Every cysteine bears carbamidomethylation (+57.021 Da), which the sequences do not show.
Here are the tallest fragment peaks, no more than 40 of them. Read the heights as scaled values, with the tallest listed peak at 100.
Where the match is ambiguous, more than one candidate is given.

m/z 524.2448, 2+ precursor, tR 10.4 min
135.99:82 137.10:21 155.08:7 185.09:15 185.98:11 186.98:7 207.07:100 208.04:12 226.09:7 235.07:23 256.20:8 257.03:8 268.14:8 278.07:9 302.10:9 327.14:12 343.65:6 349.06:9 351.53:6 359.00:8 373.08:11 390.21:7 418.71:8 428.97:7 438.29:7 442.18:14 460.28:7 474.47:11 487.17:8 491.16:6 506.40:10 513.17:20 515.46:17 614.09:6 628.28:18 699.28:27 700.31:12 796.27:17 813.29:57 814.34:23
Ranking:
1. AYNADADTAK[Label:13C(6)15N(2)]	very strong, 99%
Modifications: a heavy SILAC label on K10 | Mass error: -0.9 ppm | Backbone bonds with an ion: 8 of 9 | From protein: Nucleolar protein 58 (NOP58, Q12499) | Organism: Saccharomyces cerevisiae | Precursor neutral mass: 1046.475 Da | Order not fixed by the main ion series: A1-Y2
Annotation: 135.99 Imm-Y | 155.08 y1 | 207.07 a2 | 226.09 y2 | 235.07 b2 | 257.03 y5^2+ | 327.14 y3 | 349.06 b3 | 442.18 y4 | 513.17 y5 | 515.46 p-18^2+ | 628.28 y6 | 699.28 y7 | 700.31 y7 iso1 | 796.27 y8-17 | 813.29 y8 | 814.34 y8 iso1

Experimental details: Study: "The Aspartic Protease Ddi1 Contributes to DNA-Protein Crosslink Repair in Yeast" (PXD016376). The material is from Saccharomyces cerevisiae. The proteins were cleaved with trypsin. Peptides were fragmented with HCD and the spectra were recorded on Orbitrap Fusion. Fragment masses are of low resolution, good to about 0.5 m/z.